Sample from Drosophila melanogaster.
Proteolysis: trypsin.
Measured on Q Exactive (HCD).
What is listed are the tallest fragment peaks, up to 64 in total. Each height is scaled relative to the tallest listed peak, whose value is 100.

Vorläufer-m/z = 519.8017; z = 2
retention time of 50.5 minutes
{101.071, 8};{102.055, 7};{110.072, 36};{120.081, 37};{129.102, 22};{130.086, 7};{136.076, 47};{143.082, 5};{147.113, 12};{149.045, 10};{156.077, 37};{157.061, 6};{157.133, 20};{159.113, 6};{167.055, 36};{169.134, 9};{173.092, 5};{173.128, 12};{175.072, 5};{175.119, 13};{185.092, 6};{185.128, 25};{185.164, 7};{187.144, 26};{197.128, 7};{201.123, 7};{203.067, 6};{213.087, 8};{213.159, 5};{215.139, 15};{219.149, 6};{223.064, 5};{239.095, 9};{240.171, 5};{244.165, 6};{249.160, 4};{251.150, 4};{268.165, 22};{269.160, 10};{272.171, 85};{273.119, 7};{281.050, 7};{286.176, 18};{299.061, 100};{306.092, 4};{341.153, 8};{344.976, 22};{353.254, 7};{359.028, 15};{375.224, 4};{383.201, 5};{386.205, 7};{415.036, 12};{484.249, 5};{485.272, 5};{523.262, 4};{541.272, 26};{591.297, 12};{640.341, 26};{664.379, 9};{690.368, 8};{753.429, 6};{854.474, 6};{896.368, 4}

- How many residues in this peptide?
  It contains 10 residues.

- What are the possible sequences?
  #1 LATLVGTNLH [secure]

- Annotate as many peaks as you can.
  imm H 110.07 | y1 156.08 | a2 157.13 | b2 185.13 | y2-H2O 251.15 | b3-H2O 268.17 | y2 269.16 | int GTN 273.12 | b3 286.18 | y3 383.20 | int GTNL 386.21 | y4 484.25 | y5-H2O 523.26 | y5 541.27 | y6 640.34 | y7 753.43 | y8 854.47

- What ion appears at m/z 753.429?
  The identity of the m/z 753.429 peak is y7: the last 7 residues (LVGTNLH), charge 1+.

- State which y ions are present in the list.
  y1, y2, y3, y4, y5, y6, y7 and y8.

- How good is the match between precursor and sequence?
  Theoretical m/z = 519.8007, thus error = +1.8 ppm.

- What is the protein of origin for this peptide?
  Protein piwi (piwi, Q9VKM1), residues 820 to 829.